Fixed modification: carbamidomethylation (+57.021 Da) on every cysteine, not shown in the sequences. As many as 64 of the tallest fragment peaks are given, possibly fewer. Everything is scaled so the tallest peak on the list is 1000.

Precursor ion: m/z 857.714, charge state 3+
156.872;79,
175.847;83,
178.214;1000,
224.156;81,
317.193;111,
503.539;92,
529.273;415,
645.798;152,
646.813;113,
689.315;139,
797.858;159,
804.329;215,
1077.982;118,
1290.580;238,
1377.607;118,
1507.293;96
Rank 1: GISCMNTTLSESPFK(+114.04)CDPDAAR (0.60); else anything else (0.40)
Peak identities: 317.193 = y_3; 529.273 = y_5; 645.798 = y_10 2+; 689.315 = y_11 2+; 804.329 = y_7; 1290.580 = y_10

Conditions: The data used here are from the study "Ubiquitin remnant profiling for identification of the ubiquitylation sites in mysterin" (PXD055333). This one is from Homo sapiens. The sample: strain: HEK293T; material: cells; extract: K-ε-GG ubiquitin remnant peptide enrichment. The enzyme used for digestion was trypsin. Instrument: Orbitrap Fusion Lumos; fragmentation: HCD.